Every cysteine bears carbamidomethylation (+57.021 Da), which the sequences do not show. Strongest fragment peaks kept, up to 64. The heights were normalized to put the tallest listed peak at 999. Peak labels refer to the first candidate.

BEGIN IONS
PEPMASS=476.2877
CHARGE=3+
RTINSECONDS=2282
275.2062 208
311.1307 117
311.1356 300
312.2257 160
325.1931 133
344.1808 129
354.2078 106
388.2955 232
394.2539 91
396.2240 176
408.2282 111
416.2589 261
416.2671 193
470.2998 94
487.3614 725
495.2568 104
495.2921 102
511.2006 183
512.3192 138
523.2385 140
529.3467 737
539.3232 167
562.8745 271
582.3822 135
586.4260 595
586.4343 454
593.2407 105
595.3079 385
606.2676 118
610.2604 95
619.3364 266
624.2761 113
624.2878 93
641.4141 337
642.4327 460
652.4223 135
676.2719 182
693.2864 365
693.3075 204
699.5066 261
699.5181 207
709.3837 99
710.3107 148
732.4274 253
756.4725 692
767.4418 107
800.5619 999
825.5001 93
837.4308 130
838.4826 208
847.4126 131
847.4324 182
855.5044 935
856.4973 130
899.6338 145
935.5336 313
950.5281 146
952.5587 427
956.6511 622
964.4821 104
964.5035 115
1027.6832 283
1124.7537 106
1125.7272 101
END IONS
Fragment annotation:
y7+: 800.5619
y4+: 487.3614
y9+: 956.6511
y5+: 586.4260
y10+: 1027.6832
y11++: 562.8745
y3+: 388.2955
y2+: 275.2062
y6+: 699.5181
b6-NH3+: 511.2006
internal PAGVTL: 539.3232
y8+: 899.6338
y12-H2O++: 582.3822
y11+: 1124.7537
b7-NH3+: 610.2604
Rank 1: NMGPAGVTLVVIKK
Confidence in the match: confident, 99%
Modifications: none; Elemental formula: C64H115N17O17S; Calculated mass: 1425.8378 Da; Mass error: +2.5 ppm; Share of listed intensity explained: 31%; Cleavages seen: 10 of 13; Taxon: Chryseobacterium nematophagum; Neutral mass: 1425.841 Da; Order taken from the database: N1-G3

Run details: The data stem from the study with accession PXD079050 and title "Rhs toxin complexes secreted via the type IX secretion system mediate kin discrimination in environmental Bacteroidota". The sample was prepared from Chryseobacterium nematophagum. Sample conditions: material: culture supernatant (secreted proteins); time: overnight culture; extract: TCA precipitation. Protease used: trypsin. These spectra were measured on timsTOF HT.